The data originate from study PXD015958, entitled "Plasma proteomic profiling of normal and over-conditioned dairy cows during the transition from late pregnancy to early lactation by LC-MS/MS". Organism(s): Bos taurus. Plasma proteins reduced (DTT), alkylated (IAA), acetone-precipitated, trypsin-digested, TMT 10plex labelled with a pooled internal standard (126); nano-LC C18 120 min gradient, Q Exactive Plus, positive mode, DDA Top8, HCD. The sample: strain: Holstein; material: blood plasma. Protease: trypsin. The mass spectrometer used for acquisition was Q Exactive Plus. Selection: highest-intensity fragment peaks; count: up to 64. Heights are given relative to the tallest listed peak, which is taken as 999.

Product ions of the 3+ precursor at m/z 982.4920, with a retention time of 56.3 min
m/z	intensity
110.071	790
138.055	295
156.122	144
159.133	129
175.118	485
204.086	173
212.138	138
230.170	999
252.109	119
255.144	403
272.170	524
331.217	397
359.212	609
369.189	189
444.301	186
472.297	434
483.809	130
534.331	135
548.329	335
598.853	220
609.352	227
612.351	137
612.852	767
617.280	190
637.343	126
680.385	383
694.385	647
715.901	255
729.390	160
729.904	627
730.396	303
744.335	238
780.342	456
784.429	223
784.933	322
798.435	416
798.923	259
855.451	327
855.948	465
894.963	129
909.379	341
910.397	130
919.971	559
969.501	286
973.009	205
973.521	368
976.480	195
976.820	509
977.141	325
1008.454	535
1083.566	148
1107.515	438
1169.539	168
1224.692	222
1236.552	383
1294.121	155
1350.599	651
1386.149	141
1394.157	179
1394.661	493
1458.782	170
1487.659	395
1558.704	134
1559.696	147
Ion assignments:
y1 175.118
y2 272.170
y5 617.280
y6 780.342
y7 909.379
y8 1008.454
y9 1107.515
y10 1236.552
y11 1350.599
y12 1487.659
y12^2 744.335
y13 1558.704
y19^2 1294.121
b1 359.212
b2 472.297
b3 609.352
b4^2 483.809
b5^2 548.329
b6 1224.692
b6^2 612.852
b7^2 694.385
b8 1458.782
b8^2 729.904
b9^2 798.435
b10^2 855.451
b11^2 919.971
b12^2 969.501
b14^2 1083.566
y2-NH3 255.144
y3-NH3 369.189
a1 331.217
a2 444.301
precursor-H2O^3 976.480
precursor-NH3^3 976.820
int. HN 252.109
imm H 110.071
intact tag 230.170
b10^2+i 855.948
y13+i 1559.696
Candidate: [TMT6plex]-EIHK[TMT6plex]EEYAHNEVVEYAC[Carbamidomethyl]NPR
Probability correct: 0.99
Lower-ranked matches: n/a
Precursor mass error: -0.1 ppm | Cleavages seen: 17 of 19 | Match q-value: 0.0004 | Protein's organism: Bos taurus | Order taken from the database: A16-N18